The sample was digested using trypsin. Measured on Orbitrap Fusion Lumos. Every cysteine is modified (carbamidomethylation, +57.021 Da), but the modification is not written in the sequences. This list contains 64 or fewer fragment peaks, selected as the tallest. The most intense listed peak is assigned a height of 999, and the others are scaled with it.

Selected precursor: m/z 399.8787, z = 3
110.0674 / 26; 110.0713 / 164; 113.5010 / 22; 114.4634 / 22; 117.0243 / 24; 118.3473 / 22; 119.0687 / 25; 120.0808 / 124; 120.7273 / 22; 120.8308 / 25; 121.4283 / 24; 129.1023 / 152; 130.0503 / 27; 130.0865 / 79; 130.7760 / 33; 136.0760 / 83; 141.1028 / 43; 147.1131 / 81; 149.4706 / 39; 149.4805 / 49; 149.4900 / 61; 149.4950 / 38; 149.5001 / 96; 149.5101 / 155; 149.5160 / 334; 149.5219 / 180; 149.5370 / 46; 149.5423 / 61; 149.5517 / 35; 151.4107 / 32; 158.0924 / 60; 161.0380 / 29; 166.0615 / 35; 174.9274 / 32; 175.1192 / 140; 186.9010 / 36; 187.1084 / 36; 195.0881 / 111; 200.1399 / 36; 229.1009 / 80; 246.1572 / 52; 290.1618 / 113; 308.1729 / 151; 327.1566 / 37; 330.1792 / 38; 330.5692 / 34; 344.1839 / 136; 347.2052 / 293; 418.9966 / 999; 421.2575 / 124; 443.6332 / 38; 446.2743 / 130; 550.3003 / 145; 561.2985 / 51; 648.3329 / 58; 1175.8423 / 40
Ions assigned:
y3+	347.2052
Imm-H	110.0713
b3+	308.1729
b5+	550.3003
y1+	175.1192
y4+	446.2743
b4+	421.2575
b3-H2O+	290.1618
b2+	195.0881
y1-NH3+	158.0924
y6+	648.3329
y2+	246.1572
y5+	561.2985
y3-NH3+	330.1792
Best match: HGLLESDVTAR (99%)
Theoretical neutral mass: 1196.6149 Da
Precursor error: -0.6 ppm
Matched intensity: 32%
Neutral mass: 1196.614 Da
Order not shown by the fragments: H1-G2